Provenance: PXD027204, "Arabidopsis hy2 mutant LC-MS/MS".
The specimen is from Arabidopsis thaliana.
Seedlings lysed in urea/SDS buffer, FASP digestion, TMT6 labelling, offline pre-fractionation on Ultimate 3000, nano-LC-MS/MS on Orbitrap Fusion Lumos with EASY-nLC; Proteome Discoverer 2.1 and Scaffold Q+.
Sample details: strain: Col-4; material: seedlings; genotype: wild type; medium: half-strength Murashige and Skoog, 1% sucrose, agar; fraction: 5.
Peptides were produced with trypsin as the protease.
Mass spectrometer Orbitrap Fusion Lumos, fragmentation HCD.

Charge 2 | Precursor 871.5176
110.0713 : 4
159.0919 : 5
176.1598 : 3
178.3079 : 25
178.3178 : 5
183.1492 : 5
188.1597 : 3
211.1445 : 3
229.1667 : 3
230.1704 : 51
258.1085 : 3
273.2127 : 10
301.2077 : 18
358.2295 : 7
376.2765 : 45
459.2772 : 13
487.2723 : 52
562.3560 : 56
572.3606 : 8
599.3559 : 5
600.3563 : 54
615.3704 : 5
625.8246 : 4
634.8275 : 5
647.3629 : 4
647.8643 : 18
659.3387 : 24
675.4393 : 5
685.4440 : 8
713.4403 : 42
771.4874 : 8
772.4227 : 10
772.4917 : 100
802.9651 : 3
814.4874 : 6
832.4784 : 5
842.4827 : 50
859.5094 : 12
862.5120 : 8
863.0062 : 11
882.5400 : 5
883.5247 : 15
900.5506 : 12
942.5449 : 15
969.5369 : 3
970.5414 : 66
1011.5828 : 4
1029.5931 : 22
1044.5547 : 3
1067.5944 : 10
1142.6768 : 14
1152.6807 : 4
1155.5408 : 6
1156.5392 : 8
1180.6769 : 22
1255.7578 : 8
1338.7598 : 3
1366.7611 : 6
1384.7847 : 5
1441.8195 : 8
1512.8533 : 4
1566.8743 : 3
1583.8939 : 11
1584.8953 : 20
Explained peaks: {"y1+": 376.2765, "y2+": 562.3560, "y3+": 675.4393, "y4+": 772.4917, "y5+": 900.5506, "y6+": 1029.5931, "y7+": 1142.6768, "y8+": 1255.7578, "y10+": 1441.8195, "b1+": 301.2077, "b2+": 358.2295, "b3+": 487.2723, "b4+": 600.3563, "b5+": 713.4403, "b6+": 842.4827, "b7+": 970.5414, "b8+": 1067.5944, "b9+": 1180.6769, "b10+": 1366.7611, "y5-NH3+": 883.5247, "y6-H2O+": 1011.5828, "a1+": 273.2127, "a3+": 459.2772, "a4+": 572.3606, "a5+": 685.4440, "a6+": 814.4874, "a7+": 942.5449, "a9+": 1152.6807, "a10+": 1338.7598, "precursor-H2O++": 862.5120, "precursor-NH3++": 863.0062, "int(PI-CO)": 183.1492, "int(PI)": 211.1445, "int(EQ)": 258.1085, "immonium W": 159.0919, "tag ion": 230.1704}
Best candidate: (+229.16)-AGELIEQPIWK(+229.16) (very strong)
Error: +1.5 ppm; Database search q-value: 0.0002